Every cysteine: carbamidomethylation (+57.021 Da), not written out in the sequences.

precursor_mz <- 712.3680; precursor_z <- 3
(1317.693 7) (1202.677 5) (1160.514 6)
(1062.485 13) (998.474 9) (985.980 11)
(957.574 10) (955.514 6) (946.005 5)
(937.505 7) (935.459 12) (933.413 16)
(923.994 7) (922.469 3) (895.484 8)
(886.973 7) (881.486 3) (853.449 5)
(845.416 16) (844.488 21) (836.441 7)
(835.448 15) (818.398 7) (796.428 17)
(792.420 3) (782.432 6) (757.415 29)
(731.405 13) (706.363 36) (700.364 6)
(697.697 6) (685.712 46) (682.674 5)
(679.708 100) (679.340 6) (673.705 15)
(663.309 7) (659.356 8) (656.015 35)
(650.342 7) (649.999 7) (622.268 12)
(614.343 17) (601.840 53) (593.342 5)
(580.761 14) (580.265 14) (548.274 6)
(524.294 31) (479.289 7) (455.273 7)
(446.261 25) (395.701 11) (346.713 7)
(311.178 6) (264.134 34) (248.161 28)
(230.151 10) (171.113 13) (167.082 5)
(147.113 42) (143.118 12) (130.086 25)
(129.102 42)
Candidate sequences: {"VAQRS(ph)PVDSGTILREPTTK": "very high, 99%"}
PTMs: phosphorylation on S5
Mass error: +1.8 ppm
Intensity explained: 70%
Bonds covered: 12 of 18
Species: Homo sapiens
Residues whose order the peaks leave open: Q3-R4, P6-V7, S9-T11, R14-E15, P16-T17
Peak identities: 129.102 is y1-H2O+ | 130.086 is y1-NH3+ | 143.118 is a2+ | 147.113 is y1+ | 171.113 is b2+ | 230.151 is y2-H2O+ | 248.161 is y2+ | 311.178 is b6-H3PO4++ | 446.261 is y4+ | 455.273 is b4+ | 479.289 is y8++ | 524.294 is b5-H3PO4+ | 580.761 is b11-H2O++ | 601.840 is y11++ | 622.268 is b5+ | 650.342 is y12-H2O++ | 659.356 is y12++ | 679.340 is y18+++ | 679.708 is parent-H3PO4+++ | 706.363 is parent-H2O+++ | 731.405 is y6+ | 757.415 is y14++ | 796.428 is b15-H3PO4++ | 818.398 is b7+ | 835.448 is b8-H3PO4+ | 844.488 is y7+ | 845.416 is b15++ | 895.484 is b17-H3PO4++ | 922.469 is b9-H3PO4+ | 933.413 is b8+ | 935.459 is b17-H2O++ | 946.005 is b18-H3PO4++ | 957.574 is y8+ | 985.980 is b18-H2O++ | 1160.514 is b11-H2O+ | 1202.677 is y11+ | 1317.693 is y12+

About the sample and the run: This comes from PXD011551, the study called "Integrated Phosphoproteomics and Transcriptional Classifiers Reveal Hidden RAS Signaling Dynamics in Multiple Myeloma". Sampled organism(s): Homo sapiens. Cells lysed in guanidine HCl, trypsin digested, desalted on C18, phosphopeptides enriched by Fe3+-IMAC; nanoLC 3.5 h gradient on C18, Q Exactive Plus, data-dependent HCD, label-free. Conditions of this sample: health: multiple myeloma; strain: MM.1S; extract: phosphopeptide enrichment (Fe3+-IMAC). Digestion was done with trypsin. Note that the data were acquired on Q Exactive Plus with HCD fragmentation.